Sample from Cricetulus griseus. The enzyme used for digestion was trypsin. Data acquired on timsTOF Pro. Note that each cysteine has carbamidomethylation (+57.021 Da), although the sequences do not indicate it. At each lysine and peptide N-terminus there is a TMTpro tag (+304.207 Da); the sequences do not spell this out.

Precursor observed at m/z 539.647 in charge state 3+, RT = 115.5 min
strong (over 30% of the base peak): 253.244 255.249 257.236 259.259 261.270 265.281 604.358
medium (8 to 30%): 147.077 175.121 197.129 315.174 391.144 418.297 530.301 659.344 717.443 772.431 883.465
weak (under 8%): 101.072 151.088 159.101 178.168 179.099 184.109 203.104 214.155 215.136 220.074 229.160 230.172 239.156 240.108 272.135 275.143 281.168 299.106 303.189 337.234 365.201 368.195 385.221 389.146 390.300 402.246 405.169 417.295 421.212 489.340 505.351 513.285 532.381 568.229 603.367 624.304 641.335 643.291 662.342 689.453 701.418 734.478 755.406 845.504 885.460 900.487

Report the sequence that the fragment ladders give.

Converting the precursor at m/z 539.647 (3+) to neutral mass gives 1615.919 Da.

y series, C-terminal residue first, counted from water plus a proton (19.018):
y1 175.121: +156.103 = R
y3 402.246: +227.125 = possibly A + R, or L/I + N, or Q + V
y4 530.301: +128.055 = Q
y5 659.344: +129.043 = E
y6 772.431: +113.087 = L/I
y7 900.487: +128.056 = Q
End of the y ladder to MH+: 716.44 = residues not identified by this step

From the N-terminus, the b series, with one proton (1.007) as its origin:
b1 418.297: +417.290 = L/I with the terminal +304.21
b2 489.340: +71.043 = A
b3 604.358: +115.018 = D
b4 717.443: +113.085 = L/I
b5 845.504: +128.061 = Q

That gives LADLQLEQ[227.125]R; these steps do not settle the rest. Read L as L or I.

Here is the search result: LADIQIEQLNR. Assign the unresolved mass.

227.125 = LN (calculated 227.127)
Total: 1615.922 Da calculated, 1615.919 Da from the precursor.

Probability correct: 99%
Assigned peaks: immonium Q (101.072); y1 (175.121); y2-NH3 (272.135); y3-NH3 (385.221); a1 (390.300); y3 (402.246); b1 (418.297); b2 (489.340); y4-NH3 (513.285); y4 (530.301); b3 (604.358); y5-H2O (641.335); y5 (659.344); a4 (689.453); b4 (717.443); y6-NH3 (755.406); y6 (772.431); b5 (845.504); y7-NH3 (883.465); y7 (900.487)